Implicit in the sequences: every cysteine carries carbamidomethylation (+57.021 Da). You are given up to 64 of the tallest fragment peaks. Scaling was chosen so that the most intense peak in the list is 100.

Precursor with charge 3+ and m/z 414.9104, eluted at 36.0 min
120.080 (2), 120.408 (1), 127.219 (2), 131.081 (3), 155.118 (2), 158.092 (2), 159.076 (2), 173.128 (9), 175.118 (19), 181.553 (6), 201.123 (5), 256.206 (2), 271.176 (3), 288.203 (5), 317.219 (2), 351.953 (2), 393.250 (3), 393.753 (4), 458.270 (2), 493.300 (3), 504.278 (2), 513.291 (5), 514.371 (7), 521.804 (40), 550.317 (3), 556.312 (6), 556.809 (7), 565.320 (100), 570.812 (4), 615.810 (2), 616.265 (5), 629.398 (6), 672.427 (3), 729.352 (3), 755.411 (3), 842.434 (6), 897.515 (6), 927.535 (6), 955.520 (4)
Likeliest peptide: LSGAERDLLLR
Reliability: firm, 99%
Modifications: none; Molecular formula: C53H95N17O17; Error: +0.1 ppm; Share of listed intensity explained: 79%; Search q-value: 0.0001; Protein: Kelch repeat and BTB domain-containing protein 11 (KBTBD11, O94819); Taxon: Homo sapiens; Observed mass: 1241.709 Da; Residues whose order the peaks leave open: G3-E5
Labelled peaks: 158.092: y1-NH3 | 173.128: a2 | 175.118: y1 | 201.123: b2 | 271.176: y2-NH3 | 288.203: y2 | 393.250: y6(2+) | 513.291: y9-NH3(2+) | 514.371: y4 | 521.804: y9(2+) | 556.312: y10-H2O(2+) | 556.809: y10-NH3(2+) | 565.320: y10(2+) | 629.398: y5 | 729.352: b7 | 842.434: b8 | 897.515: y7-NH3 | 955.520: b9

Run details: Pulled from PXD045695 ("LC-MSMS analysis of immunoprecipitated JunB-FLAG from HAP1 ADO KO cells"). Origin (species): Homo sapiens. The study asks whether N-terminal cysteine proteins are acetylated by NatA or oxidised by the oxygen-sensing enzyme ADO. Here, FLAG-tagged JunB was immunoprecipitated from ADO knockout HAP1 cells treated with control siRNA or siRNA against NAA10 or NAA20, with two biological replicates each. The JunB N-terminal acetylation status was then determined by LC-MS/MS. Sample details: strain: HAP1; material: cells; genotype: ADO knockout, transfected with JUNB-FLAG plasmid; health: chronic myelogenous leukemia derived cell line; treatment: non-targeting control siRNA; dose: 25 nM siRNA; medium: IMDM; extract: JUNB-FLAG immunoprecipitation (Flag-Trap), Arg-C digest. These are HCD spectra acquired on Orbitrap Eclipse.